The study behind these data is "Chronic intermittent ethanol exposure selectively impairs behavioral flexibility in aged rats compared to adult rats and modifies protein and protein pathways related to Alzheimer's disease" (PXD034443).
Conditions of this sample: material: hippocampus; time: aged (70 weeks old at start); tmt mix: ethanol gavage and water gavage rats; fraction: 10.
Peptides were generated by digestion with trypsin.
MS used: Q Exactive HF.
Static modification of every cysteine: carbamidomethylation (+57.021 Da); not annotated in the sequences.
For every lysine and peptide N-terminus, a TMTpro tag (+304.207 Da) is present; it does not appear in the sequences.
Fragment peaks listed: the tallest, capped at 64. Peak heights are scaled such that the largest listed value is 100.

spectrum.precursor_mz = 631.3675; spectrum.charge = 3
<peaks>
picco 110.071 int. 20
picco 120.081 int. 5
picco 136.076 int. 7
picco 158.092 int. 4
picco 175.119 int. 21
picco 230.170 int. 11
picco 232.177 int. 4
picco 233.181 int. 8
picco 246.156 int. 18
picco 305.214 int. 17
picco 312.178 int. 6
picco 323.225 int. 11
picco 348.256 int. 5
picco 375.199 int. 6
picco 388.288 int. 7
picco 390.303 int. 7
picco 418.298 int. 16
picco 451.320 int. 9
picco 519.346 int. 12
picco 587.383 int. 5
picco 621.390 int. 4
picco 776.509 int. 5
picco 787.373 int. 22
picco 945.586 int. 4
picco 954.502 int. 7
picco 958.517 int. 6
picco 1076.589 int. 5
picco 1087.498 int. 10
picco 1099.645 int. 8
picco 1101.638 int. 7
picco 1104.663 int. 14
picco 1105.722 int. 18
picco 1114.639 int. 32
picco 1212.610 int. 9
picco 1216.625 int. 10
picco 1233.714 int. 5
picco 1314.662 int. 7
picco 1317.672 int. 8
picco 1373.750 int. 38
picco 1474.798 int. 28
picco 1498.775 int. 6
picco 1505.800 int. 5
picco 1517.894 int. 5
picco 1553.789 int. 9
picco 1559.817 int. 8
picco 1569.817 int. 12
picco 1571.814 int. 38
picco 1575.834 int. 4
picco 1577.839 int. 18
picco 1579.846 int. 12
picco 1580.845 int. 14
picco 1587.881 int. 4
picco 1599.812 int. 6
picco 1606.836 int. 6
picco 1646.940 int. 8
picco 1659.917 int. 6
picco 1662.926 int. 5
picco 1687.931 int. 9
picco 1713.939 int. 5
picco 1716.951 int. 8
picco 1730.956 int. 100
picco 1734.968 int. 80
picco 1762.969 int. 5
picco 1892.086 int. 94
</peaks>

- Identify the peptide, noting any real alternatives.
  ITPGKPWEEAR (99%)

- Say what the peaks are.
  y1-NH3 158.092, y1 175.119, y2 246.156, intact tag 305.214, y3 375.199, a1 390.303, b1 418.298, b2 519.346, internal PGK 587.383, y6 787.373, b5 1105.722, y9 1373.750, y10 1474.798, b8 1517.894, b9 1646.940, precursor 1892.086

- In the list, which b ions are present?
  b1, b2, b5, b8 and b9.